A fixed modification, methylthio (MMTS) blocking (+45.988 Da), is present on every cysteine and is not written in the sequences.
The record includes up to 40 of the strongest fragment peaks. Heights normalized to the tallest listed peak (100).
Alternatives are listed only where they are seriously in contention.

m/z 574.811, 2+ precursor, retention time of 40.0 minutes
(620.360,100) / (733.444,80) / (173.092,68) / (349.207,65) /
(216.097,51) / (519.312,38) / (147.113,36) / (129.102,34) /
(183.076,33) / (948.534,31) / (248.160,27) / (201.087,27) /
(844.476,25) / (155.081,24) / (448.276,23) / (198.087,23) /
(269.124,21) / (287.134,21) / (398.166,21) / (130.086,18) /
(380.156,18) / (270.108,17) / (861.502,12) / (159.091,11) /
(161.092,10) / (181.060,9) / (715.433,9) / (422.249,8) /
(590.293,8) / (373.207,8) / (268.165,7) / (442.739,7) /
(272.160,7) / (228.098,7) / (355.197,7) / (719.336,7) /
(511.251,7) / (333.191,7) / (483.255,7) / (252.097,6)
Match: EASQLTAVTTK, 0.99
Modifications: none
Molecular formula: C48H85N13O19
Monoisotopic mass: 1147.6085 Da
Intensity explained: 86%
Bond coverage: 9 of 10
Ions assigned: 129.10 (y1-H2O) | 130.09 (y1-NH3) | 147.11 (y1) | 173.09 (a2) | 183.08 (b2-H2O) | 198.09 (int(SQ-H2O)) | 201.09 (b2) | 216.10 (int(SQ)) | 248.16 (y2) | 269.12 (int(ASQ-H2O)) | 270.11 (b3-H2O) | 272.16 (int(TAV)) | 287.13 (int(ASQ)) | 349.21 (y3) | 373.21 (int(TAVT)) | 398.17 (b4-H2O) | 422.25 (y8-H2O++) | 448.28 (y4) | 511.25 (b5-H2O) | 519.31 (y5) | 620.36 (y6) | 715.43 (y7-H2O) | 733.44 (y7) | 844.48 (y8-NH3) | 861.50 (y8) | 948.53 (y9)

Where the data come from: The specimen is from Marchantia polymorpha. Proteins were cut into peptides with trypsin. For these measurements the instrument was Orbitrap Exploris 480 and fragmentation was done by HCD.